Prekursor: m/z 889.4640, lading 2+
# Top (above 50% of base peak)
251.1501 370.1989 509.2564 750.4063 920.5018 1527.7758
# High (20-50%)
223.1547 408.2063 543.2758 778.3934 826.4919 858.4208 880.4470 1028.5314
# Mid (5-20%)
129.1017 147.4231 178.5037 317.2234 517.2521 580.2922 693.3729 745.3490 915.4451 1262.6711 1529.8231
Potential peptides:
#1 HLHENNIGIGLATSSSK: 99%
Calculated monoisotopic mass: 1776.9119 Da; Bond coverage: 10 of 16; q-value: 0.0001; Protein: pseudouridine 5'-phosphatase (LOC113499519, A0A7E5W5B2); Residues: 99-115; Species: Trichoplusia ni; Order not shown by the fragments: H1-L2, H3-E4, S14-K17
Marked peaks:
  251.1501 b2
  1527.7758 y15
  750.4063 y8
  370.1989 b3-H2O
  920.5018 y10
  509.2564 y5
  543.2758 b10²⁺
  1028.5314 b9
  223.1547 a2
  880.4470 precursor-H2O²⁺
  408.2063 y4
  858.4208 b7
  915.4451 b8
  693.3729 y7
  745.3490 b6
  580.2922 y6
  517.2521 b4
  129.1017 y1-H2O

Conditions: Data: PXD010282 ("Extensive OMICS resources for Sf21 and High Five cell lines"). The study covers Spodoptera frugiperda and Trichoplusia ni. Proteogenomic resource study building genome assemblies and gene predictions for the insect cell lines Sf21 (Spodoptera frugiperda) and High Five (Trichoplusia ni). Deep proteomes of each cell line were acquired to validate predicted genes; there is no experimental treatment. The sample: strain: High Five; material: cells; extract: tryptic peptides, high pH reversed-phase prefractionated; method: MaxQuant Andromeda peak list, HCD FTMS. Proteins were digested with trypsin. Multiply charged fragments may be listed at their singly charged m/z, since the data were charge-deconvoluted.